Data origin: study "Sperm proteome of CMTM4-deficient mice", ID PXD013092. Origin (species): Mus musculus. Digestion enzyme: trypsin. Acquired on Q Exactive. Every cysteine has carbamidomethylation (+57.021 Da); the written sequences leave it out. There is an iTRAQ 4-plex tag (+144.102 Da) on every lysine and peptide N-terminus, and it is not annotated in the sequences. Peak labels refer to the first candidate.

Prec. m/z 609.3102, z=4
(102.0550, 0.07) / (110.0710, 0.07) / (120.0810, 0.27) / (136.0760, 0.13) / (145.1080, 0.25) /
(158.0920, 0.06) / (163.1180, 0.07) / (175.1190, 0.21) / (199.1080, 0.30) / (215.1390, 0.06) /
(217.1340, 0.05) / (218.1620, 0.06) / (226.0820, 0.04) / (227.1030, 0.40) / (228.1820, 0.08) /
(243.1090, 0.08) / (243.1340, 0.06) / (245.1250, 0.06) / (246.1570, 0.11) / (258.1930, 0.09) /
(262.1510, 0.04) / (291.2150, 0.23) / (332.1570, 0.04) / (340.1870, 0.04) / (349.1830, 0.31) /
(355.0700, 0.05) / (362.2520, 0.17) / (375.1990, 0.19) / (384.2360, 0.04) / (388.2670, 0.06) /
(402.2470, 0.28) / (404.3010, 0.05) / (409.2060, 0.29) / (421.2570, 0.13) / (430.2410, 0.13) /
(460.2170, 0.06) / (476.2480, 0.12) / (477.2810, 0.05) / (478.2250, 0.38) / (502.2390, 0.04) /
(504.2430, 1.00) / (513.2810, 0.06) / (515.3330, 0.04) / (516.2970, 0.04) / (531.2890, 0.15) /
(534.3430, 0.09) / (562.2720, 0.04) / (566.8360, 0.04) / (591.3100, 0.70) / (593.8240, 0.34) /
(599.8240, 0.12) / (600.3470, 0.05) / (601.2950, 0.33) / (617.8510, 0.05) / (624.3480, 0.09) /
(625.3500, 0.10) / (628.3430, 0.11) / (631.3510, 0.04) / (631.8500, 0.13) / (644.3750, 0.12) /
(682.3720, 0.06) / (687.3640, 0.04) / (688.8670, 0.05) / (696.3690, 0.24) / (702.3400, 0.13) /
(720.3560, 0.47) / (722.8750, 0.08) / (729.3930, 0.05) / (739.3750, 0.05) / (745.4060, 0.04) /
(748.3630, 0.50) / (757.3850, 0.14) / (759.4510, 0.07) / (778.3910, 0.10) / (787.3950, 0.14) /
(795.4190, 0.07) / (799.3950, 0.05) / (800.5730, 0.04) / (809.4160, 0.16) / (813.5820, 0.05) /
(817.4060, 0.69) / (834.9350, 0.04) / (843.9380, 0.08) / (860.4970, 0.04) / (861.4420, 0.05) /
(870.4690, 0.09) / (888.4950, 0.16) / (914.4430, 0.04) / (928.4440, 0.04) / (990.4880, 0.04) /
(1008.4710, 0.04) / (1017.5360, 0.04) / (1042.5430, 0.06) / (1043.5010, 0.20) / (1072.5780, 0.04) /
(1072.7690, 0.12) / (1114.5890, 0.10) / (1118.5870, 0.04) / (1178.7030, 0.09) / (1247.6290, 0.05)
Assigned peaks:
504.2430: b3
591.3100: y5
817.4060: y7
748.3630: b5
720.3560: y6
227.1030: internal EP
478.2250: y4
601.2950: b4
349.1830: y3
199.1080: internal EP-CO
409.2060: y7^2
402.2470: internal EK
120.0810: immonium F
145.1080: cleaved tag
696.3690: b9^2
175.1190: y1
1043.5010: y9
375.1990: b2
809.4160: b11^2
888.4950: internal PFIEKE
531.2890: internal EKE
787.3950: y12^2
702.3400: y6-H2O
631.8500: b8^2
644.3750: internal IEKE
476.2480: a3
628.3430: internal EKEP
246.1570: b1
778.3910: y12-H2O^2
843.9380: y13^2
722.8750: y11^2
102.0550: immonium E
759.4510: internal PFIEK
158.0920: y1-NH3
215.1390: internal IE-CO
218.1620: a1
243.1340: internal IE
245.1250: y2-NH3
460.2170: y4-H2O
513.2810: internal EKE-H2O
861.4420: b6
799.3950: y7-H2O
515.3330: internal IEK
332.1570: y3-NH3
990.4880: b7
262.1510: y2
928.4440: y8-H2O
340.1870: internal PEL
687.3640: b9-H2O^2
384.2360: internal EK-H2O
834.9350: y13-H2O^2
Interpretation: TEEPFIEKEPEPELESSR (99%)
PTMs: only the fixed ones | Theoretical neutral mass: 2433.2155 Da | Bonds covered: 16 of 17 | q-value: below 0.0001 | Source protein: Sperm equatorial segment protein 1 (Spesp1, Q9D5A0) | Position in protein: 135-152 | Species: Mus musculus | Neutral mass: 2433.212 Da | Order not fixed by the main ion series: P10-E11